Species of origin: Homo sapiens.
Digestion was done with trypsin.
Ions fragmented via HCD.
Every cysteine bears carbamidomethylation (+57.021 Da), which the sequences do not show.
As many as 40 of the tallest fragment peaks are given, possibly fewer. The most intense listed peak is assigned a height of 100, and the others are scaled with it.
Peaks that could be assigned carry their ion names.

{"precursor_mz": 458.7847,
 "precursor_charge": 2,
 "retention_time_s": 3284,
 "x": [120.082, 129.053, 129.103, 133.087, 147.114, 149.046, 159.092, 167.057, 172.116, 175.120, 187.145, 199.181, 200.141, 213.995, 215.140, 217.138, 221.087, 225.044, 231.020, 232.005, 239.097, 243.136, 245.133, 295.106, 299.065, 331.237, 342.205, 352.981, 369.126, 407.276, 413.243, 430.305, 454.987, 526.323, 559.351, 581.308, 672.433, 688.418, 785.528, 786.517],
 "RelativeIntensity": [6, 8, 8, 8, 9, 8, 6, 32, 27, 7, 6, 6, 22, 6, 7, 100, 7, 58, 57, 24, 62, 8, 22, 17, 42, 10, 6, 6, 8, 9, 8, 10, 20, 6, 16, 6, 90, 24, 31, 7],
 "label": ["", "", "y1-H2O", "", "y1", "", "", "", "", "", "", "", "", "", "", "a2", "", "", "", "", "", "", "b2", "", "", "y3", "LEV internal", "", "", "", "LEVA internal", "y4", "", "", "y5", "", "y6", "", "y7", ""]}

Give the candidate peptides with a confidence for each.
1. MLLEVALK | 0.99

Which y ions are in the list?
y1, y3, y4, y5, y6 and y7.